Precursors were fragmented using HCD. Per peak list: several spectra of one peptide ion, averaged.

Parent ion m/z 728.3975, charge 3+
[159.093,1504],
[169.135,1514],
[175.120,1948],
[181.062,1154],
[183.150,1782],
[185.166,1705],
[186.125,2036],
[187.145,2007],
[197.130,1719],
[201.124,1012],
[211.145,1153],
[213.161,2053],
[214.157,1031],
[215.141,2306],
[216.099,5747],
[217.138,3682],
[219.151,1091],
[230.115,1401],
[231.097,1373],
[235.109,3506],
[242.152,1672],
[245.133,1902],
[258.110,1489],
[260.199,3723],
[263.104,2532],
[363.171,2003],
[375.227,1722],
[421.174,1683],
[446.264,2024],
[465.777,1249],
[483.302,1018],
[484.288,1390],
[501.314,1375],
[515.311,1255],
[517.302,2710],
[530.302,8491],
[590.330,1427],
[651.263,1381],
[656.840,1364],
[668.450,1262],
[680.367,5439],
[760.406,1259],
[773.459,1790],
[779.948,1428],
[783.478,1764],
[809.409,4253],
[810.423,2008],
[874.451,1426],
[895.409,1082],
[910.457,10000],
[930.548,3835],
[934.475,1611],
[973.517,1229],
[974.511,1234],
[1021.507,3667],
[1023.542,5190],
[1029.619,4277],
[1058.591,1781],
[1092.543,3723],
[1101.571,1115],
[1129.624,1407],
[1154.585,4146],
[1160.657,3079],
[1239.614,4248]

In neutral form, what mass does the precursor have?
(m/z − 1.00728) × 3 = 2182.171 Da.

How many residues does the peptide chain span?
19 residues in total.

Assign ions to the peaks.
260.199: y2+
375.227: y3+
446.264: y4+
517.302: y5+
680.367: y6+
809.409: y7+
910.457: y8+
1023.542: y9+
1154.585: y10+
668.450: b6+
783.478: b7+
930.548: b8+
465.777: b8++
1029.619: b9+
515.311: b9++
1160.657: b10+
258.110: internal-AAD
421.174: internal-YAAD
810.423: y7+ M+1

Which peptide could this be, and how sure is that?
1. KKVVNVDFVMLTEYAADIK	99%

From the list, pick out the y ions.
y2, y3, y4, y5, y6, y7, y8, y9 and y10.

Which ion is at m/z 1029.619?
The ion b9+ accounts for m/z 1029.619: the first 9 residues (KKVVNVDFV), charge 1+.

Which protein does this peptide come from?
2,3-bisphosphoglycerate-independent phosphoglycerate mutase (gpmI, P37689), residues 285 to 303.